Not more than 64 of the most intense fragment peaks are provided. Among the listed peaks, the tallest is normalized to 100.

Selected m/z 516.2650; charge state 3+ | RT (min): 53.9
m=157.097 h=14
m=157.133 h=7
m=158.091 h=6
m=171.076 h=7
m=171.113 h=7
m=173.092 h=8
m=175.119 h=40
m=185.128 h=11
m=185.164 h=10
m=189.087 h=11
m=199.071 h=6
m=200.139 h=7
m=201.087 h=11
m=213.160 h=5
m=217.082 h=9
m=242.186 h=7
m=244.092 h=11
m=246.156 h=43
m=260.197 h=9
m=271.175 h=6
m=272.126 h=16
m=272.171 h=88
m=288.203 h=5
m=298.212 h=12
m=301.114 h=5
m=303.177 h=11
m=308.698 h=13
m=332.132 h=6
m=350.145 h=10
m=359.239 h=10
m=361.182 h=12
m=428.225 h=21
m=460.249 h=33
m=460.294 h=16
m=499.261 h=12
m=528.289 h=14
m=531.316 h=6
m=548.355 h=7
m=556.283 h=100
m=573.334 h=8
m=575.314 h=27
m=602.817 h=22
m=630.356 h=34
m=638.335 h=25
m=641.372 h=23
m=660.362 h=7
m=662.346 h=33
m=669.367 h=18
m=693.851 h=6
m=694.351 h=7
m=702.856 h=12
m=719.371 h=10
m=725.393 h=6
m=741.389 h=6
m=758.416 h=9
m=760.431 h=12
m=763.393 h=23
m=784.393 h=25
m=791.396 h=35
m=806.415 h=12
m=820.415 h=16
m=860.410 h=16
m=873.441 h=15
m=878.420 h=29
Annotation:
175.119  y1
288.203  y2
359.239  y3
575.314  y5
662.346  y6
763.393  y7
878.420  y8
428.225  b4
499.261  b5
556.283  b6
669.367  b7
784.393  b8
158.091  y1-17
271.175  y2-17
860.410  y8-18
528.289  a6
641.372  a7
ID: RAAEAGIDTSDTALR
P(correct): 0.99
Mods: none; Calculated monoisotopic mass: 1545.7747 Da; Cleavages seen: 10 of 14; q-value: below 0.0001; Source protein: Arginine--tRNA ligase (argS, Q5LQI6); Organism: Ruegeria pomeroyi; Precursor neutral mass: 1545.773 Da
Likely co-fragmented peptide: GVDQGLVDAR, charge 2, m/z 515.27; its peaks: b2 157.097, y2 246.156, b3 272.126, y3 361.182, y4 460.249, y5 573.334, y6 630.356, y7 758.416, y8 873.441

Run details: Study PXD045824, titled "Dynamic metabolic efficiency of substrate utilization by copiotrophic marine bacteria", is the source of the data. Organisms in this study: Alteromonas macleodii and Ruegeria pomeroyi DSS-3. Sample conditions: strain: DSS-3; material: cells; medium: acetate. The proteins underwent trypsin digestion. Analysis was carried out on Orbitrap Fusion.